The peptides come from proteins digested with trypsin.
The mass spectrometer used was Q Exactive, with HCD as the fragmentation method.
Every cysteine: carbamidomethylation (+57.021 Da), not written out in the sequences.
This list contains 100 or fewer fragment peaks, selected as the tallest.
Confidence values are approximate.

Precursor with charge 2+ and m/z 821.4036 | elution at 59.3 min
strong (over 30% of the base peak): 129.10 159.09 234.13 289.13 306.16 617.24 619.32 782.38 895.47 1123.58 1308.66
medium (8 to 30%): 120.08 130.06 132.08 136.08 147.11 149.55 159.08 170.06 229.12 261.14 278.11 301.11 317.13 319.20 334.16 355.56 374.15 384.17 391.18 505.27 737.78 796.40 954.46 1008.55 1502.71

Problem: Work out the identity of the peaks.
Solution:
y1	147.11
y3	319.20
y4	505.27
y5	619.32
y6	782.38
y7	895.47
y8	1008.55
y9	1123.58
y11	1308.66
b2	334.16
b3	391.18
y1-H2O	129.10
b5-NH3	617.24
a2	306.16
internal YN	278.11
internal GQD	301.11
F immonium	120.08
Y immonium	136.08
W immonium	159.09

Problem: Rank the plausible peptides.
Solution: WFGQDIIYNWTAK
Confidence: confident

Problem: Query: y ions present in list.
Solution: y1, y3, y4, y5, y6, y7, y8, y9 and y11.

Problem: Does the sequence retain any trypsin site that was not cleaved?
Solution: Zero.

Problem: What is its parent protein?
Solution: ABC transporter, substrate-binding protein, family 3 (HMP0721_1789, E6MIF4, Pseudoramibacter alactolyticus), residues 260 to 272.

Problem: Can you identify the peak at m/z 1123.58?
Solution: m/z 1123.58: y9, the last 9 residues (DIIYNWTAK), charge 1+.